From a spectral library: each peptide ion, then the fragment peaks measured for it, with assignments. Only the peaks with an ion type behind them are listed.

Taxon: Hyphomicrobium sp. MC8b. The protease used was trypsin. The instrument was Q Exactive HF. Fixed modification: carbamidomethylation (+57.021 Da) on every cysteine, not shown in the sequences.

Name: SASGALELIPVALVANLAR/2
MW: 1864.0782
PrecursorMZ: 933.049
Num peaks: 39
159.077 1 b2+
175.119 5 y1+
185.128 2 AL internal
197.129 1 PV internal
198.088 1 ASG-H2O internal
215.139 2 LE-CO internal
216.098 3 ASG internal
242.150 1 GAL internal
243.134 4 LE internal
268.165 2 PVA internal
285.120 4 b4-H2O+
287.135 1 ASGA internal
314.171 1 ALE internal
329.182 1 SGAL internal
346.174 1 a5+
356.156 10 b5-H2O+
356.217 3 LEL internal
371.192 2 GALE internal
374.167 4 b5+
381.250 3 IPVA internal
469.237 7 b6-H2O+
480.318 1 PVALV internal
487.254 2 b6+
544.324 2 y5+
551.358 1 PVALVA internal
598.283 9 b7-H2O+
616.294 5 b7+
643.386 1 y6+
711.367 4 b8-H2O+
729.376 4 b8+
756.470 2 y7+
827.507 3 y8+
926.582 1 y9+
1006.606 3 y10-NH3+
1023.631 100 y10+
1136.716 22 y11+
1249.800 15 y12+
1378.844 13 y13+
1491.925 7 y14+
Posterior probability: 98%

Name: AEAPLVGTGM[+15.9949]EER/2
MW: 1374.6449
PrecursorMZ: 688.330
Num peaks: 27
102.055 4 Imm-E
158.092 5 y1-NH3+
173.092 25 a2+
175.118 29 y1+
201.087 62 b2+
244.130 5 a3+
272.125 6 b3+
282.180 15 APL internal
304.162 14 y2+
310.211 17 PLV internal
369.178 7 b4+
381.247 5 APLV internal
482.261 4 b5+
573.266 13 y5-CH4SO+
674.311 12 y6-CH4SO+
731.331 100 y7-CH4SO+
738.307 6 y6+
777.317 4 y7-H2O+
795.329 74 y7+
830.399 65 y8-CH4SO+
876.391 4 y8-H2O+
894.398 56 y8+
943.489 24 y9-CH4SO+
1007.481 14 y9+
1040.535 40 y10-CH4SO+
1104.524 6 y10+
1111.573 4 y11-CH4SO+
Posterior probability: 99%

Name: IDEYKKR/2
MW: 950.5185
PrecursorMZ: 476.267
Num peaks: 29
84.082 6 Imm-K-NH3
86.097 100 Imm-L/I
88.040 1 Imm-D
102.055 4 Imm-E
112.087 1 Imm-R-NH3
136.076 8 Imm-Y
158.093 2 y1-NH3+
175.119 34 y1+
201.124 10 a2+
217.082 5 DE-CO internal
229.118 15 b2+
245.077 7 DE internal
286.188 2 y2-NH3+
292.166 4 YK internal
297.689 5 y4++
303.214 11 y2+
353.206 12 y5-H2O++
358.161 3 b3+
362.211 3 y5++
410.719 1 y6-H2O++
411.213 1 y6-NH3++
419.725 11 y6++
431.311 14 y3+
577.345 3 y4-NH3+
594.373 20 y4+
705.404 1 y5-H2O+
723.416 18 y5+
821.413 1 y6-NH3+
838.443 25 y6+
Posterior probability: 99%

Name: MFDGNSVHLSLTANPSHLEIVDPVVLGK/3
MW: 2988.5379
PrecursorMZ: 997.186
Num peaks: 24
251.120 30 a2+
251.150 21 HL internal
296.197 35 PVV internal
312.156 7 VDP internal
317.218 83 y3+
411.225 12 VDPV internal
416.287 59 y4+
564.275 10 PSHLE internal
612.407 100 y6+
677.356 7 PSHLEI internal
727.441 8 y7+
888.371 27 b8+
961.475 13 b18++
1001.447 30 b9+
1025.981 36 b19++
1082.525 13 b20++
1088.469 11 b10+
1181.055 9 b22-NH3++
1181.727 12 y11+
1189.566 46 b22++
1201.552 8 b11+
1356.635 11 b13-NH3+
1373.650 10 b13+
1487.696 33 b14+
Posterior probability: 99%